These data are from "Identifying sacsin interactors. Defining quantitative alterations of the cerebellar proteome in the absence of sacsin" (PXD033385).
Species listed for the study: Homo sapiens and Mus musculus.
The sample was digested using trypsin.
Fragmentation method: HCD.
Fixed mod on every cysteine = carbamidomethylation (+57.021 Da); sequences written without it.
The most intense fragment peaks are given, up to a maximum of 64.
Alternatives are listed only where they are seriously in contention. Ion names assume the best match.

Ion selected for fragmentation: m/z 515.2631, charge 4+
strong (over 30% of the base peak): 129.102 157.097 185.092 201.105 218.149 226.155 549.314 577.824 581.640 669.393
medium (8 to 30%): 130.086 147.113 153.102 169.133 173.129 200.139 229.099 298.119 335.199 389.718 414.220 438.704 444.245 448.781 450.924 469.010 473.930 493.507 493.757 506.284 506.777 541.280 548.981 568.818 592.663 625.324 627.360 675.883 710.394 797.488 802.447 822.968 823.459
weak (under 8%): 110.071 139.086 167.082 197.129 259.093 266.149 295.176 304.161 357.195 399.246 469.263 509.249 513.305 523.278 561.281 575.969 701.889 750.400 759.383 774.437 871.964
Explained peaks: 147.113 -> y1 +K; 669.393 -> b6; 797.488 -> b7 +K; 399.246 -> b7 2+; 701.889 -> b12 2+; 129.102 -> y1-H2O; 130.086 -> y1-NH3; 750.400 -> b13-H2O 2+
Candidate sequences:
* NTLQVLKNNLYTDSFCK: 0.45
* something else: 0.55
Neutral mass: 2057.023 Da